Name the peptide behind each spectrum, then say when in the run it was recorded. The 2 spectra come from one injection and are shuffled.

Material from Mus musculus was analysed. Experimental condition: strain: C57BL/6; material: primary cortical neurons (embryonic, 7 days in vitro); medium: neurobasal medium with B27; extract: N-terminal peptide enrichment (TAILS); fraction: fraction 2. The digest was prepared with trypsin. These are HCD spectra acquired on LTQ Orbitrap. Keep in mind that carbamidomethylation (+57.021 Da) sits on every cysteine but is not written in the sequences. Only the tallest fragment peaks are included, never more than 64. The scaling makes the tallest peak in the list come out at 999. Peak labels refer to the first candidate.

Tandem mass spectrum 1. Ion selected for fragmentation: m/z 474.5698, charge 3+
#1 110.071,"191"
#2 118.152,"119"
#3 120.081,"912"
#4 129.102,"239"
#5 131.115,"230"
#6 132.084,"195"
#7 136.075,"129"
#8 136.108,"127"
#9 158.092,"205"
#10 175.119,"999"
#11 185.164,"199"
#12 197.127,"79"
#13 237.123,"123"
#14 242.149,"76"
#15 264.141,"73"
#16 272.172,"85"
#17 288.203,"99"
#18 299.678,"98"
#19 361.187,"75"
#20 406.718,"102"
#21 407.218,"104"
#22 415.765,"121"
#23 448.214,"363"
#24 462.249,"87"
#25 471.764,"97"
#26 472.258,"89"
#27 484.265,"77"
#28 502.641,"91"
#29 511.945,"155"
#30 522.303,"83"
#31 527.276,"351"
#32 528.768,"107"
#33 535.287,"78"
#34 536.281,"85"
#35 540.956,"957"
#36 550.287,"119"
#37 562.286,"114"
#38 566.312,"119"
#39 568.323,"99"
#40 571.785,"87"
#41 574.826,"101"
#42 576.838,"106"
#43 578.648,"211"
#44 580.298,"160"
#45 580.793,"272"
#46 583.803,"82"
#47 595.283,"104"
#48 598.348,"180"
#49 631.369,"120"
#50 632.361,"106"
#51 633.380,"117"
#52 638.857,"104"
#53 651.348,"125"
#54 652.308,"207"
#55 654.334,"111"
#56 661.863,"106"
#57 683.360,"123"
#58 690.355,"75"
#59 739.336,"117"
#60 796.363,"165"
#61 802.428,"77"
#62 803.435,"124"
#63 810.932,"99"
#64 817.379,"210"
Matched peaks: 175.119 is y1; 361.187 is y3; 448.214 is y4; 595.283 is y5; 652.308 is y6; 739.336 is y7; 796.363 is y8; 527.276 is b5; 264.141 is b5²⁺; 683.360 is b7; 158.092 is y1-NH3; 132.084 is a1; 120.081 is immonium F
Match: (me2)-MRGPGVGSGFSGER
How sure: 0.90
Elution time: 38.4 minutes

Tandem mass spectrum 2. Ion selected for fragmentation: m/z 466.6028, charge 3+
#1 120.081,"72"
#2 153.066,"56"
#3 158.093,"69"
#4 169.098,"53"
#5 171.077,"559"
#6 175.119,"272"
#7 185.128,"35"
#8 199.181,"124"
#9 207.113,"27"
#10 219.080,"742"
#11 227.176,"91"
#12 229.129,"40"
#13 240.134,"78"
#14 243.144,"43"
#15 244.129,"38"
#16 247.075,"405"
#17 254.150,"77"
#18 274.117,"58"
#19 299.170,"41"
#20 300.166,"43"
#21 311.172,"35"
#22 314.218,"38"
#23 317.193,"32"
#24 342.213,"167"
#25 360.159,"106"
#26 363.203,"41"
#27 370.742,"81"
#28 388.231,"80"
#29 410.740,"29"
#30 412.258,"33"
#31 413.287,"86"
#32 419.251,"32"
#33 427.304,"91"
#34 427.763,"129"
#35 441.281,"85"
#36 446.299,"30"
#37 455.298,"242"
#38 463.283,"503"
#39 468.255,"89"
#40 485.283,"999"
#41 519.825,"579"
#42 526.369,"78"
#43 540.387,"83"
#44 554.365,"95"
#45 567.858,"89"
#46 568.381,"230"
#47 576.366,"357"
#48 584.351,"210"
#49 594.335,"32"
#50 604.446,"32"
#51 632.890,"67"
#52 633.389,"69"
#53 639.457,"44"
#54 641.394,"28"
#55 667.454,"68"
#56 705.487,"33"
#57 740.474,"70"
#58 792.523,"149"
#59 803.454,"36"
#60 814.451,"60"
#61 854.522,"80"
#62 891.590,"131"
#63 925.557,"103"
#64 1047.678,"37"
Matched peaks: 175.119 is y1; 317.193 is y3; 388.231 is y4; 485.283 is y5; 243.144 is y5²⁺; 584.351 is y6; 740.474 is y7; 370.742 is y7²⁺; 854.522 is y8; 427.763 is y8²⁺; 925.557 is y9; 463.283 is y9²⁺; 519.825 is y10²⁺; 576.366 is y11²⁺; 247.075 is b2; 360.159 is b3; 814.451 is b7; 158.093 is y1-NH3; 229.129 is y2-NH3; 300.166 is y3-NH3; 468.255 is y5-NH3; 419.251 is y8-NH3²⁺; 567.858 is y11-NH3²⁺; 219.080 is a2; 169.098 is int. PA; 185.128 is int. LA; 199.181 is int. LL-CO; 227.176 is int. LL; 240.134 is int. PAA; 299.170 is int. LAN; 311.172 is int. PAAA; 342.213 is int. ANK(me2); 412.258 is int. LLAN; 441.281 is int. ANK(me2)V; 455.298 is int. LANK(me2)
Match: DMLLANK(me2)VPAAAR
How sure: 0.90
Elution time: 62.2 minutes